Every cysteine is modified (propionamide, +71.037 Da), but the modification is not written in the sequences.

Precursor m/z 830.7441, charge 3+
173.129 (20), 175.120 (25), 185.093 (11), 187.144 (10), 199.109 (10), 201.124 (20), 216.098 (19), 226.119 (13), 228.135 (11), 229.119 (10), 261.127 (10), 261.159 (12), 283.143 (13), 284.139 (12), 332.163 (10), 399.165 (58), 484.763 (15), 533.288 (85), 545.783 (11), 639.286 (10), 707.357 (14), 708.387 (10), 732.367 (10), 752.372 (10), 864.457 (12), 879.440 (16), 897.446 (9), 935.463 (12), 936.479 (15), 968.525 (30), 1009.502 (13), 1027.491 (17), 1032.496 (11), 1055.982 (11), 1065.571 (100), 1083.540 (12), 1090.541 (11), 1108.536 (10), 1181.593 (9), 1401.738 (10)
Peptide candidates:
#1 LNPQNSELMPWDPPYYSGLIR (confidence 90%)
Molecular formula: C114H168N28O33S; Precursor mass error: +2.2 ppm; Matched intensity: 54%; Protein: Mitochondrial intermediate peptidase (MIPEP, F1MX73); Species: Bos taurus
Peak labels: y1 = 175.120, int PQ = 226.119, b2 = 228.135, int PW = 284.139, int PWD = 399.165, y8²⁺ = 484.763, y9²⁺ = 533.288, y12²⁺ = 732.367, y8 = 968.525, b9 = 1027.491, y9 = 1065.571, y18²⁺ = 1083.540

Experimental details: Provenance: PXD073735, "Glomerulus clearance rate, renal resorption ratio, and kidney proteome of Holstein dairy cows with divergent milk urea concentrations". Taxon: Bos taurus. Sample conditions: strain: German Holstein; material: kidney cortex and medulla; medium: total mixed ration, 15% crude protein. The sample was digested using trypsin. The measurements were made on Q Exactive HF.